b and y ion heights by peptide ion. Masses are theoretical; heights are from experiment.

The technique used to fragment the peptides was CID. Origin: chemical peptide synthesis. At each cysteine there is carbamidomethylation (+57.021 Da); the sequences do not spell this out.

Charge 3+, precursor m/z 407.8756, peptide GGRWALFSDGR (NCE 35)
mz=217.603 int=7 y4(2+)
mz=232.140 int=12 y2
mz=264.638 int=7 b5(2+)
mz=291.138 int=75 y5(2+)
mz=321.180 int=86 b6(2+)
mz=347.167 int=26 y3
mz=394.714 int=100 b7(2+)
mz=434.199 int=82 y4
mz=438.230 int=9 b8(2+)
mz=457.231 int=8 b4
mz=495.743 int=8 b9(2+)
mz=528.268 int=18 b5
mz=554.288 int=2 y9(2+)
mz=581.268 int=65 y5
mz=582.799 int=20 y10(2+)
mz=641.352 int=44 b6
mz=694.352 int=3 y6
mz=788.420 int=4 b7

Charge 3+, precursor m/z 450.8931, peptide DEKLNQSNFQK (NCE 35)
mz=147.113 int=9 y1
mz=245.077 int=47 b2
mz=268.645 int=3 y4(2+)
mz=275.171 int=6 y2
mz=300.653 int=12 b5(2+)
mz=312.161 int=12 y5(2+)
mz=364.682 int=75 b6(2+)
mz=373.172 int=6 b3
mz=376.190 int=22 y6(2+)
mz=408.198 int=44 b7(2+)
mz=422.240 int=34 y3
mz=433.212 int=100 y7(2+)
mz=486.256 int=9 b4
mz=489.754 int=12 y8(2+)
mz=536.283 int=84 y4
mz=538.754 int=12 b9(2+)
mz=553.801 int=78 y9(2+)
mz=600.299 int=25 b5
mz=602.783 int=12 b10(2+)
mz=618.323 int=6 y10(2+)
mz=623.315 int=94 y5
mz=728.357 int=9 b6
mz=751.373 int=3 y6

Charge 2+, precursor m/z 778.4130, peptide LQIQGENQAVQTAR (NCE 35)
mz=242.150 int=17 b2
mz=246.156 int=4 y2
mz=347.204 int=21 y3
mz=355.234 int=13 b3
mz=387.217 int=1 y7(2+)
mz=475.262 int=84 y4
mz=483.293 int=11 b4
mz=508.760 int=1 y9(2+)
mz=537.270 int=2 y10(2+)
mz=540.314 int=7 b5
mz=574.331 int=31 y5
mz=601.300 int=15 y11(2+)
mz=645.368 int=35 y6
mz=657.842 int=100 y12(2+)
mz=669.357 int=13 b6
mz=721.871 int=8 y13(2+)
mz=773.426 int=4 y7
mz=783.400 int=1 b7
mz=887.469 int=33 y8
mz=911.458 int=13 b8
mz=982.495 int=12 b9
mz=1016.512 int=15 y9
mz=1073.533 int=95 y10
mz=1081.564 int=50 b10
mz=1201.592 int=49 y11
mz=1209.622 int=24 b11
mz=1310.670 int=8 b12
mz=1314.676 int=37 y12
mz=1381.707 int=12 b13

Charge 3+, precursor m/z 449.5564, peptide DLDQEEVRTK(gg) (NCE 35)
mz=229.118 int=20 b2
mz=259.656 int=3 y3(2+)
mz=261.156 int=1 y1
mz=309.190 int=3 y4(2+)
mz=344.145 int=3 b3
mz=362.203 int=2 y2
mz=373.711 int=3 y5(2+)
mz=438.233 int=5 y6(2+)
mz=493.233 int=7 b8(2+)
mz=502.262 int=12 y7(2+)
mz=518.305 int=2 y3
mz=543.757 int=2 b9(2+)
mz=559.775 int=100 y8(2+)
mz=601.246 int=1 b5
mz=616.318 int=16 y9(2+)
mz=617.373 int=45 y4
mz=746.416 int=1 y5
mz=875.458 int=1 y6

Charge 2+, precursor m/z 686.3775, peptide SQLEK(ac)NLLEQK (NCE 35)
mz=216.098 int=23 b2
mz=275.171 int=22 y2
mz=329.182 int=18 b3
mz=404.214 int=74 y3
mz=458.225 int=19 b4
mz=484.774 int=4 b8(2+)
mz=517.298 int=64 y4
mz=522.290 int=7 y8(2+)
mz=549.295 int=3 b9(2+)
mz=578.832 int=73 y9(2+)
mz=613.325 int=3 b10(2+)
mz=628.330 int=35 b5
mz=630.382 int=26 y5
mz=642.862 int=4 y10(2+)
mz=742.373 int=10 b6
mz=744.425 int=72 y6
mz=855.457 int=44 b7
mz=914.531 int=69 y7
mz=968.541 int=71 b8
mz=1043.573 int=81 y8
mz=1097.584 int=46 b9
mz=1156.657 int=100 y9
mz=1225.642 int=41 b10

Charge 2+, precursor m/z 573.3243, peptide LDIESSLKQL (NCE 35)
mz=229.118 int=28 b2
mz=260.160 int=38 y2
mz=294.689 int=4 y5(2+)
mz=342.202 int=34 b3
mz=388.255 int=36 y3
mz=443.748 int=79 b8(2+)
mz=459.269 int=30 y8(2+)
mz=471.245 int=30 b4
mz=501.340 int=19 y4
mz=507.777 int=100 b9(2+)
mz=516.782 int=21 y9(2+)
mz=558.277 int=17 b5
mz=588.372 int=15 y5
mz=645.309 int=9 b6
mz=675.404 int=43 y6
mz=758.393 int=53 b7
mz=804.446 int=36 y7
mz=886.488 int=72 b8
mz=917.530 int=32 y8
mz=1014.547 int=43 b9
mz=1032.557 int=9 y9

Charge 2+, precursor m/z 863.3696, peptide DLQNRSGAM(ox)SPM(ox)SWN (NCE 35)
mz=319.140 int=3 y2
mz=357.177 int=3 b3
mz=406.172 int=4 y3
mz=471.220 int=2 b4
mz=553.208 int=3 y4
mz=587.269 int=4 b11(2+)
mz=627.321 int=35 b5
mz=628.263 int=6 y11(2+)
mz=650.260 int=53 y5
mz=660.787 int=11 b12(2+)
mz=685.285 int=3 y12(2+)
mz=704.303 int=10 b13(2+)
mz=714.353 int=23 b6
mz=737.292 int=57 y6
mz=749.314 int=23 y13(2+)
mz=771.374 int=19 b7
mz=797.343 int=100 b14(2+)
mz=805.856 int=4 y14(2+)
mz=842.411 int=26 b8
mz=884.328 int=12 y7
mz=955.365 int=7 y8
mz=989.447 int=81 b9
mz=1012.386 int=12 y9
mz=1076.479 int=64 b10
mz=1099.418 int=23 y10
mz=1173.532 int=2 b11
mz=1255.519 int=6 y11
mz=1320.567 int=20 b12
mz=1369.562 int=8 y12
mz=1407.599 int=15 b13

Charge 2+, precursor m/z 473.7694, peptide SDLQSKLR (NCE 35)
mz=175.119 int=17 y1
mz=203.066 int=4 b2
mz=288.203 int=15 y2
mz=316.150 int=9 b3
mz=330.172 int=2 b6(2+)
mz=372.740 int=100 y6(2+)
mz=386.714 int=4 b7(2+)
mz=416.298 int=17 y3
mz=430.253 int=17 y7(2+)
mz=444.209 int=7 b4
mz=503.330 int=40 y4
mz=531.241 int=4 b5
mz=631.389 int=24 y5
mz=659.336 int=3 b6
mz=744.473 int=6 y6
mz=772.420 int=5 b7

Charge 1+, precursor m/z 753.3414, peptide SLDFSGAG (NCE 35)
mz=291.130 int=1 y4
mz=316.150 int=6 b3
mz=438.198 int=7 y5
mz=463.219 int=6 b4
mz=550.251 int=22 b5
mz=553.225 int=9 y6
mz=607.272 int=14 b6
mz=666.309 int=1 y7
mz=678.309 int=100 b7

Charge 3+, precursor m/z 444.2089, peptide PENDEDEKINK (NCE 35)
mz=147.113 int=3 y1
mz=227.103 int=9 b2
mz=251.671 int=4 y4(2+)
mz=261.156 int=7 y2
mz=316.192 int=38 y5(2+)
mz=341.146 int=5 b3
mz=373.706 int=10 y6(2+)
mz=374.240 int=17 y3
mz=438.227 int=100 y7(2+)
mz=456.173 int=21 b4
mz=495.741 int=3 y8(2+)
mz=502.335 int=5 y4
mz=535.735 int=4 b9(2+)
mz=552.762 int=25 y9(2+)
mz=585.215 int=9 b5
mz=592.757 int=13 b10(2+)
mz=617.283 int=24 y10(2+)
mz=631.377 int=3 y5
mz=700.242 int=38 b6
mz=746.404 int=2 y6
mz=829.285 int=2 b7

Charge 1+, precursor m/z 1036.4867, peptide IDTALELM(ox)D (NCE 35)
mz=394.164 int=7 y3
mz=401.203 int=5 b4
mz=514.287 int=5 b5
mz=523.207 int=8 y4
mz=636.291 int=19 y5
mz=643.330 int=52 b6
mz=707.328 int=7 y6
mz=756.414 int=55 b7
mz=808.376 int=11 y7
mz=903.449 int=100 b8
mz=923.403 int=3 y8

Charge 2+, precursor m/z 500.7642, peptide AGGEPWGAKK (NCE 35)
mz=147.113 int=1 y1
mz=186.087 int=5 b3
mz=275.208 int=4 y2
mz=315.130 int=16 b4
mz=343.703 int=10 y6(2+)
mz=346.245 int=2 y3
mz=403.266 int=8 y4
mz=408.224 int=3 y7(2+)
mz=412.183 int=5 b5
mz=427.711 int=2 b9(2+)
mz=436.735 int=24 y8(2+)
mz=465.246 int=38 y9(2+)
mz=589.346 int=5 y5
mz=598.262 int=6 b6
mz=655.283 int=4 b7
mz=686.398 int=100 y6
mz=726.321 int=11 b8
mz=815.441 int=6 y7
mz=854.416 int=8 b9
mz=872.462 int=10 y8
mz=929.484 int=2 y9

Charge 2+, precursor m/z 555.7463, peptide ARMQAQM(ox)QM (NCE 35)
mz=228.146 int=10 b2
mz=278.117 int=12 y2
mz=343.674 int=2 b6(2+)
mz=359.186 int=6 b3
mz=417.191 int=17 b7(2+)
mz=425.152 int=39 y3
mz=481.221 int=100 b8(2+)
mz=487.245 int=40 b4
mz=520.228 int=4 y8(2+)
mz=624.248 int=21 y5
mz=686.340 int=54 b6
mz=752.307 int=3 y6
mz=833.376 int=40 b7
mz=883.347 int=17 y7
mz=961.434 int=8 b8